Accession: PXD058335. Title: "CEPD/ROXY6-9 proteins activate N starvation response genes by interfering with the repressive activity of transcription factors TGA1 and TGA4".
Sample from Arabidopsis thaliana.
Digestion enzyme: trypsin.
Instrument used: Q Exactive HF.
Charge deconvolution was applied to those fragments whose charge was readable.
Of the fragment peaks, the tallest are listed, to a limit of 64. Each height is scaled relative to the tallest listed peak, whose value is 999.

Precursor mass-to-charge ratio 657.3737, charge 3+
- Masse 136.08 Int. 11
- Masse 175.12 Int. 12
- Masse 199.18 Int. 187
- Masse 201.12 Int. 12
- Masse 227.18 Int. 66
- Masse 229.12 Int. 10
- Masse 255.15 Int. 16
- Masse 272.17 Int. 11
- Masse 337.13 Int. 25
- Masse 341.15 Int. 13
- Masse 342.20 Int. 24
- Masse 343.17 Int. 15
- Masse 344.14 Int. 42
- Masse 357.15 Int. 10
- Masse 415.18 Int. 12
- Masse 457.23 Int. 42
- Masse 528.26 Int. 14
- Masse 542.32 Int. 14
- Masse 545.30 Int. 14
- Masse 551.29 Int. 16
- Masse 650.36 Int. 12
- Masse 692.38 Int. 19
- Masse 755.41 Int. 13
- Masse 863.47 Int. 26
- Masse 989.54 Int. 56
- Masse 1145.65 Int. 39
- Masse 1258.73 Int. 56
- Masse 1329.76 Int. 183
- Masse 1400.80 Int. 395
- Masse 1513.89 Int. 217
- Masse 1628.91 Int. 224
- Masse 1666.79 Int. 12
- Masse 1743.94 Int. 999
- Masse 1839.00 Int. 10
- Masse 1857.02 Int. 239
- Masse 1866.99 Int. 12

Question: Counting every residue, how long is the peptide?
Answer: Residues: 18.

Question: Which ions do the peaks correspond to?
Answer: 175.12 y1 +R, 272.17 y2 +P, 545.30 y5 +SSV, 692.38 y6 +F, 989.54 y9 +PTV, 1145.65 y10 +R, 1258.73 y11 +L, 1329.76 y12 +A, 1400.80 y13 +A, 1513.89 y14 +L, 1628.91 y15 +D, 1743.94 y16 +D, 1857.02 y17 +L, 227.18 b2 +LL, 342.20 b3 +D, 457.23 b4 +D, 255.15 y2-NH3, 863.47 y16-H2O++, 199.18 a2, 201.12 int. TV, 229.12 int. LD, 344.14 int. LDD, 415.18 int. DDLA

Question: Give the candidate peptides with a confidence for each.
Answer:
* LLDDLAALRPTVFSSVPR (prob. 0.99)

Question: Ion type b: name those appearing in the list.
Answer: b2, b3 and b4.